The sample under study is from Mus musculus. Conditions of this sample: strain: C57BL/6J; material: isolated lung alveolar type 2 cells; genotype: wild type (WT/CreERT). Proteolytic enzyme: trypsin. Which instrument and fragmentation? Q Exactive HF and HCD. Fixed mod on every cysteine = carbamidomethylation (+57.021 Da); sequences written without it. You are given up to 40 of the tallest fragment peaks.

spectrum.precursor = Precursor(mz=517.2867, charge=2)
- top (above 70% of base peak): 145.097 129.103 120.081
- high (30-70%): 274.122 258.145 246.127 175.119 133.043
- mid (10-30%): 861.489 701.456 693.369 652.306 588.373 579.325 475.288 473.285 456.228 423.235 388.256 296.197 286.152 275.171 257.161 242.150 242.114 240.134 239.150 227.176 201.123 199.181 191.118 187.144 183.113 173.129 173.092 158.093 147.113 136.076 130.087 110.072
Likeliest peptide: TACILSLQK
How sure: good
PTMs: only the fixed ones; Cleavages seen: 7 of 8; From protein: Golgb1 protein (Golgb1, B2RWW2); Neutral mass: 1032.559 Da
Peak labels:
147.113	y_1
275.171	y_2
388.256	y_3
475.288	y_4
588.373	y_5
701.456	y_6
861.489	y_7
173.092	b_2
129.103	y_1-H2O
130.087	y_1-NH3
257.161	y_2-H2O
258.145	y_2-NH3
145.097	a_2
133.043	C(cam) immonium